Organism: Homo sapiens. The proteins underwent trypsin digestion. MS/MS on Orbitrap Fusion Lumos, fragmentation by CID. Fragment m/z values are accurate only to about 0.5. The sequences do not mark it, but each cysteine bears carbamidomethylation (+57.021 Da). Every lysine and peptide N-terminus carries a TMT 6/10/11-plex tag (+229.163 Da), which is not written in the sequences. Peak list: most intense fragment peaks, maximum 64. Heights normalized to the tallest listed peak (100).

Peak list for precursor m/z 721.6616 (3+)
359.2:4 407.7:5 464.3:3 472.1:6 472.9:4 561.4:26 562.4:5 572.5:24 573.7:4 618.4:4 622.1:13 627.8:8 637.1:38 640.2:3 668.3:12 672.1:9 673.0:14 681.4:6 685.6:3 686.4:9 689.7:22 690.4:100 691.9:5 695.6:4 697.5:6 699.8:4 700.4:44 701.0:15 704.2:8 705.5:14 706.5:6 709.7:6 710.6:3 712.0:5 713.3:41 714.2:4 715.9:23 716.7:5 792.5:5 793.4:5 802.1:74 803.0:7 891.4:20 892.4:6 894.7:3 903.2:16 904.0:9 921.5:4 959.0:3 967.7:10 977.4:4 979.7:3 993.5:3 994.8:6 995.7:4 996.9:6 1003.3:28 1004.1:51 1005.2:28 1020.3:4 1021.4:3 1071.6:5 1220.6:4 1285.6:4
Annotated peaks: no ion series assigned
First choice: unknown